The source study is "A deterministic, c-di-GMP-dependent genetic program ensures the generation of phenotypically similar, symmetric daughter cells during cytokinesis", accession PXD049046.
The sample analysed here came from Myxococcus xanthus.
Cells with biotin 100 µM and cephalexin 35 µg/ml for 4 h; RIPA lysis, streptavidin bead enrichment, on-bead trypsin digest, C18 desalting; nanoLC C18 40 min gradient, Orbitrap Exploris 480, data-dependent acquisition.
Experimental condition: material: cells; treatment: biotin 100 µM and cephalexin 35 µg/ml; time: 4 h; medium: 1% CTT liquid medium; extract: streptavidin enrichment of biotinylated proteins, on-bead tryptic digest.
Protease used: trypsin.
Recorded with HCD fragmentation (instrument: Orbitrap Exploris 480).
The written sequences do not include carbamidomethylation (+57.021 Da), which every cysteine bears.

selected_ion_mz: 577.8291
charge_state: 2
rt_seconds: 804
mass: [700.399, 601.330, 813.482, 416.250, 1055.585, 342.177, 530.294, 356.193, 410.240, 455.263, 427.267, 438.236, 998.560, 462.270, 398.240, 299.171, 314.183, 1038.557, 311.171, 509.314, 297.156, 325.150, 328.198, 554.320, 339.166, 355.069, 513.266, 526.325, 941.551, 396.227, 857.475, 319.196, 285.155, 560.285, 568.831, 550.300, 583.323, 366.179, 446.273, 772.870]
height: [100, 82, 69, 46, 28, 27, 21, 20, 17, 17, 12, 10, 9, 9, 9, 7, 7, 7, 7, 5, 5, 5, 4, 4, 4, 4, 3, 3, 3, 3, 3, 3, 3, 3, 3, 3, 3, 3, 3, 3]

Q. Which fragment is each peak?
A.
- 285.155: internal VAN
- 299.171: internal GQL
- 314.183: a4
- 319.196: y3
- 325.150: b4-17
- 342.177: b4
- 356.193: internal GGQL
- 398.240: y4-18
- 416.250: y4
- 427.267: a5
- 438.236: b5-17
- 455.263: b5
- 462.270: y9-18(2+)
- 513.266: y5-17
- 530.294: y5
- 583.323: y6-18
- 601.330: y6
- 700.399: y7
- 813.482: y8
- 998.560: y10
- 1038.557: y11-17
- 1055.585: y11

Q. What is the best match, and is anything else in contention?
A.
1) VGGQLVANPTAK (very high, 99%)